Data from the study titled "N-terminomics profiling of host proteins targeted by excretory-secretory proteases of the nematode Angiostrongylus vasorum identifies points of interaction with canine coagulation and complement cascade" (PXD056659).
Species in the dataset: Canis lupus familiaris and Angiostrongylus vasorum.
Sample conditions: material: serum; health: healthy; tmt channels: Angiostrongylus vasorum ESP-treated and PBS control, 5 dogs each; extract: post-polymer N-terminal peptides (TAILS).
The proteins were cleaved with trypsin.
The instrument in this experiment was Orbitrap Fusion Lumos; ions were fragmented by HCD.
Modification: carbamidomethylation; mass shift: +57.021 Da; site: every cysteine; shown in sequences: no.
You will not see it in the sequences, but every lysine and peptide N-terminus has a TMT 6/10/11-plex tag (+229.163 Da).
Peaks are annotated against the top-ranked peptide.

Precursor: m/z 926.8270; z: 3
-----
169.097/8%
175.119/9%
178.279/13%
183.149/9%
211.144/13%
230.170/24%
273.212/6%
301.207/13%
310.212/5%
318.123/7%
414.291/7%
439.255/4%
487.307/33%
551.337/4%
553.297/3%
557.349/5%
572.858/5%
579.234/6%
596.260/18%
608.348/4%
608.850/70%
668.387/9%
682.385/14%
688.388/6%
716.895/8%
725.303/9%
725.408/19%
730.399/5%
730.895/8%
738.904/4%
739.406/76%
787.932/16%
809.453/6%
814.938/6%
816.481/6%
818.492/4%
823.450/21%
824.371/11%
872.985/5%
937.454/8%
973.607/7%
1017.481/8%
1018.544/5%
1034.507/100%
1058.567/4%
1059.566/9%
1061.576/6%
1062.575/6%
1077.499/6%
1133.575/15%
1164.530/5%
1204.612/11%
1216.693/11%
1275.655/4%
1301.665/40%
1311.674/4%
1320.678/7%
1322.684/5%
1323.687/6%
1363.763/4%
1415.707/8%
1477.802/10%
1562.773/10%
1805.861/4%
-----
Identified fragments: 169.097 = internal-PA | 175.119 = y1 | 183.149 = internal-PL-CO | 211.144 = internal-PL | 230.170 = intact tag | 273.212 = a1 | 301.207 = b1 | 310.212 = internal-VPL | 318.123 = y2-NH3 | 414.291 = b2 | 439.255 = internal-PLVE | 487.307 = b5^2 | 551.337 = b6^2 | 553.297 = internal-PLVEN | 579.234 = y4-NH3 | 596.260 = y4 | 608.850 = b7^2 | 682.385 = b8^2 | 725.303 = y5 | 730.399 = b9-H2O^2 | 730.895 = b9-NH3^2 | 739.406 = b9^2 | 787.932 = b10^2 | 814.938 = b11-NH3^2 | 823.450 = b11^2 | 824.371 = y6 | 872.985 = b12^2 | 937.454 = y7 | 973.607 = b5 | 1017.481 = y8-NH3 | 1034.507 = y8 | 1133.575 = y9 | 1204.612 = y10 | 1216.693 = b7 | 1301.665 = y11 | 1363.763 = b8 | 1415.707 = y12 | 1477.802 = b9 | 1562.773 = y13 | 1805.861 = y15
Peptide: ALSKDQDFNPAVPLVENFCR
Confidence in the match: 99%
Modifications: only the fixed ones; Formula: C118[13C]8H198N30[15N]2O36S; Error: +0.6 ppm; Explained intensity: 81%; Protein: Prothrombin (F2, A0A8C0SEK6)